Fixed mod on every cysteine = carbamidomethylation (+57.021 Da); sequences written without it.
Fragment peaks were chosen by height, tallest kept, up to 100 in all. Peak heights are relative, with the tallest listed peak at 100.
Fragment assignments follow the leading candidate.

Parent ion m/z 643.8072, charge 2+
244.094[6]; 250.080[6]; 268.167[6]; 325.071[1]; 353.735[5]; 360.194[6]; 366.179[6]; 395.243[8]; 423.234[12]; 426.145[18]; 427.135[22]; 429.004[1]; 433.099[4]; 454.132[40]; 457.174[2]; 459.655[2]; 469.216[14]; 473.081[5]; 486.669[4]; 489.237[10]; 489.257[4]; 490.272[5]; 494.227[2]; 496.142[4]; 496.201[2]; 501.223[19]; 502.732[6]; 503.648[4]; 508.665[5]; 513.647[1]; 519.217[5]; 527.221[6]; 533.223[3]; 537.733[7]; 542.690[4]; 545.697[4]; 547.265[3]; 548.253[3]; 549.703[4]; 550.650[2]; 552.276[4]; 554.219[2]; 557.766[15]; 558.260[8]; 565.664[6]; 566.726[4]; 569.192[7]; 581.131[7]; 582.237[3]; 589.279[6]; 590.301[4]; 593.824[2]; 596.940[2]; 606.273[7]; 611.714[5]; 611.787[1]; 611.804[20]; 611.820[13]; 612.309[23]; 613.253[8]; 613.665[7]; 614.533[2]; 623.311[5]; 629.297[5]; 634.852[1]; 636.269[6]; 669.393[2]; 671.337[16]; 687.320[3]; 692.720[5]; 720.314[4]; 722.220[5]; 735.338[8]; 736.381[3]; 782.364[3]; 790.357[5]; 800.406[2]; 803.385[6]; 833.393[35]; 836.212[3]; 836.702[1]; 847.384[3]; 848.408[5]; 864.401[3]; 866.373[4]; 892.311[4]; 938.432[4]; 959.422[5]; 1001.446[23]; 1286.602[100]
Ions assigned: {"y3 +QGR": 360.194, "y4 +E": 489.237, "y5 +M(ox)": 636.269, "y6 +V": 735.338, "y7 +E": 864.401, "y8 +H": 1001.446, "y8^2+": 501.223, "y9^2+ +I": 557.766, "b4": 423.234, "b5 +E": 552.276, "b3-18": 268.167, "p-64^2+": 611.804, "p": 1286.602, "p-64^2+ isotope": 612.309}
Candidates, best first:
- TAIHEVM(ox)EQGR | 0.99
Mods: oxidation on M7
Calculated mass: 1285.6085 Da
Precursor error: -6.7 ppm
Matched intensity: 36%
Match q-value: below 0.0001
Source protein: DNA replication licensing factor MCM3 (MCM3, A4FUD9)
Position in protein: 420-430
Species: Bos taurus
Observed mass: 1285.600 Da

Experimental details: The sample was taken from Bos taurus. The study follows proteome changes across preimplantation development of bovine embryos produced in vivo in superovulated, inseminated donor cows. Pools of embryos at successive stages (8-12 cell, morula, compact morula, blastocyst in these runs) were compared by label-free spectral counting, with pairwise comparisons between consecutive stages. Sample conditions: strain: Holstein (donor dams); material: pooled embryos; setting: developed in vivo; time: blastocyst. The sample was digested using trypsin. Run on timsTOF Pro.